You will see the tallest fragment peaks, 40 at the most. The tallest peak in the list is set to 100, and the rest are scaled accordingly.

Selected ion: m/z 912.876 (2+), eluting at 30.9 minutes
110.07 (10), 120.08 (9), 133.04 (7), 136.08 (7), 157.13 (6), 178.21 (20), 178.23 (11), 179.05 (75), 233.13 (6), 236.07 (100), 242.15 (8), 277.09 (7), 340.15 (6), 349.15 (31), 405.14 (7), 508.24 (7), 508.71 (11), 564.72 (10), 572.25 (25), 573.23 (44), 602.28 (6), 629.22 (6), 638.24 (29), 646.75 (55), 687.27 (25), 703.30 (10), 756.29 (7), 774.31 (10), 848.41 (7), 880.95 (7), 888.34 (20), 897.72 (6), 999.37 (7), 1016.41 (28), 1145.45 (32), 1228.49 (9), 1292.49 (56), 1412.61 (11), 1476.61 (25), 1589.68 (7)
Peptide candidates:
1. HGYDVDSNQEM(+15.99)IALGC(+57.02) (0.99)
Share of listed intensity explained: 87%
Cleavages seen: 11 of 15
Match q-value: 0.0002
Measured neutral mass: 1823.737 Da
Specificity: one end was not made by the enzyme
Order taken from the database: H1-V5
Ion assignments:
m/z 179.05: y1
m/z 236.07: y2
m/z 349.15: y3
m/z 572.25: b5
m/z 687.27: b6
m/z 774.31: b7
m/z 888.34: b8
m/z 1016.41: b9
m/z 508.71: b9++
m/z 1145.45: b10
m/z 573.23: b10++
m/z 1292.49: b11
m/z 646.75: b11++
m/z 703.30: b12++
m/z 1476.61: b13
m/z 1589.68: b14
m/z 756.29: b7-H2O
m/z 999.37: b9-NH3
m/z 564.72: b10-NH3++
m/z 1228.49: b11-CH4SO
m/z 638.24: b11-NH3++
m/z 1412.61: b13-CH4SO
m/z 242.15: internal ALG
m/z 277.09: internal EM(+15.99)
m/z 405.14: internal QEM(+15.99)
m/z 110.07: imm. H
m/z 133.04: imm. C(cam)
m/z 136.08: imm. Y

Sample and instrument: Synthetic tryptic peptide pools, 1 h LC gradient, Orbitrap Fusion Lumos, DDA with HCD, ion trap CID, ETD fragmentation methods. Sample details: run type: standard; material: synthetic tryptic peptide pool. Fragmentation technique: HCD. Sample: chemically synthesised peptides.